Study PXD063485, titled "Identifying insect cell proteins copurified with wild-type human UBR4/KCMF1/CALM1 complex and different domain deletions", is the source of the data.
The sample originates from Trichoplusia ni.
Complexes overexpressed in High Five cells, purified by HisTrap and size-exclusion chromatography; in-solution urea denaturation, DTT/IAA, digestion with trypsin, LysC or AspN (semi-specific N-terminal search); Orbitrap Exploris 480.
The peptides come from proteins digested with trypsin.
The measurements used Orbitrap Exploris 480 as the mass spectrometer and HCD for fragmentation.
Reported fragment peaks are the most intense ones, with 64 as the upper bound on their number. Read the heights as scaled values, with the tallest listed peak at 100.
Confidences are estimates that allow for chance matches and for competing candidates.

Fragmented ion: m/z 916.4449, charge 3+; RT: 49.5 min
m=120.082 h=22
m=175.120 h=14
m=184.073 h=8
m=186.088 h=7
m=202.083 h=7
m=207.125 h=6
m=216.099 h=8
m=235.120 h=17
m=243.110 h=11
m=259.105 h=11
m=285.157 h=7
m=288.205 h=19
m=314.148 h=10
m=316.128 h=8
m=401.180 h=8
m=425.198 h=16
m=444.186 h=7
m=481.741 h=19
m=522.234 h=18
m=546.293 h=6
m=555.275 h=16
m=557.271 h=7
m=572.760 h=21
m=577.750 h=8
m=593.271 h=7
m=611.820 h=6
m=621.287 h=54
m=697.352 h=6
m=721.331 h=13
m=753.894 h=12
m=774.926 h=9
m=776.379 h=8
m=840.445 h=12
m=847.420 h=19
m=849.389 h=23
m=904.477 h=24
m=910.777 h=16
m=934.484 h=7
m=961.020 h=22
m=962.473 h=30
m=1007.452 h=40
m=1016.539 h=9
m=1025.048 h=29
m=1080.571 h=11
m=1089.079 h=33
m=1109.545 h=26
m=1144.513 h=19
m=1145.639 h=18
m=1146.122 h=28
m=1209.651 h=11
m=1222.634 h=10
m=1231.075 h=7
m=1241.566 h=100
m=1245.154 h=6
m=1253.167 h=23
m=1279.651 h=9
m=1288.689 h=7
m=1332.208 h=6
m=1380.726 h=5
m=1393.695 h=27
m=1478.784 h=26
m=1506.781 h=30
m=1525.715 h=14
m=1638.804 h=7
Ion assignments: immonium F = 120.082, y1+ = 175.120, internal PH-CO = 207.125, internal PH = 235.120, internal LGN = 285.157, y2+ = 288.205, b7++ = 425.198, b8++ = 481.741, b4+ = 522.234, y4+ = 546.293, b9++ = 555.275, y9++ = 572.760, b5+ = 593.271, b10++ = 611.820, y10++ = 621.287, b12++ = 697.352, b6+ = 721.331, b13++ = 753.894, y6+ = 776.379, y7+ = 847.420, b7+ = 849.389, precursor-NH3+++ = 910.777, a8+ = 934.484, b8+ = 962.473, y8+ = 1007.452, b9+ = 1109.545, y9+ = 1144.513, b10+ = 1222.634, y10+ = 1241.566, b11+ = 1279.651, b12+ = 1393.695, a13+ = 1478.784, b13+ = 1506.781, y13+ = 1525.715, y14+ = 1638.804
Candidate: RYSDAQQLFLGNLPHC(cam)ATEEELR - secure
Mods: carbamidomethylation on C16
Chemical formula: C118H183N35O39S
Precursor error: -0.2 ppm
Matched intensity: 66%
Backbone bonds with an ion: 17 of 22
Protein: Ras GTPase-activating protein-binding protein 2 (LOC113493164, A0A7E5VES6)
Protein positions: 323-345
Observed mass: 2746.313 Da
Order not shown by the fragments: R1-D4, T18-E19